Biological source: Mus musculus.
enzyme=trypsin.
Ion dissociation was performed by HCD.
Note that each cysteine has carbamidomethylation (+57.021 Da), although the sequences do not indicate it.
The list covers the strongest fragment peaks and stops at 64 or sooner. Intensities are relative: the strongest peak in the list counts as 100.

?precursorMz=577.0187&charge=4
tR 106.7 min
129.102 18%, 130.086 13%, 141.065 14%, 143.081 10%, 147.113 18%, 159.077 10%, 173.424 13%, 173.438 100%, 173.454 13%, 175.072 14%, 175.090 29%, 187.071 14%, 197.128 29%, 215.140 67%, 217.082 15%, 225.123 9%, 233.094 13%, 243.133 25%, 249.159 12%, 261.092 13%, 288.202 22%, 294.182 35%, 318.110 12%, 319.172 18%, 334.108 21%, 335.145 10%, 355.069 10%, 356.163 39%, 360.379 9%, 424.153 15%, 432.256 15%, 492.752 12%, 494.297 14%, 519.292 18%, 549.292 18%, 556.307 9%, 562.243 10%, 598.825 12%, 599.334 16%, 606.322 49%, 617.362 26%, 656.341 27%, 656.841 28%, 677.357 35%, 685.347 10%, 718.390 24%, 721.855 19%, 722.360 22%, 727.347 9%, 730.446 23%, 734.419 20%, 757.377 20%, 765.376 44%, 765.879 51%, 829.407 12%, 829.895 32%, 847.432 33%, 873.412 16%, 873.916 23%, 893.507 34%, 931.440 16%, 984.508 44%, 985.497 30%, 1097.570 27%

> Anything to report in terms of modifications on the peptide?
None.

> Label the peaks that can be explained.
* 147.11 = y1
* 294.18 = y2
* 494.30 = y4
* 718.39 = y6
* 847.43 = y7
* 492.75 = y8++
* 1097.57 = y9
* 549.29 = y9++
* 598.83 = y10++
* 656.34 = y11++
* 721.86 = y12++
* 765.38 = y13++
* 829.90 = y14++
* 873.41 = y15++
* 243.13 = b2
* 129.10 = y1-H2O
* 130.09 = y1-NH3
* 225.12 = b2-H2O
* 356.16 = b3-H2O
* 215.14 = a2
* 318.11 = MAD internal
* 334.11 = SMD internal
* 656.84 = y11++ isotope
* 722.36 = y12++ isotope
* 765.88 = y13++ isotope
* 873.92 = y15++ isotope

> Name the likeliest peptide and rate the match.
ELMADSESMDVLHESHSIFK
Confidence: 99%
Competing matches: none in contention
Looks chimeric with: KQADLEKEELAEELASSLSGR (4+, m/z 576.55): y3 319.17, y4 432.26, y5 519.29, b5 556.31, y6 606.32, y7 677.36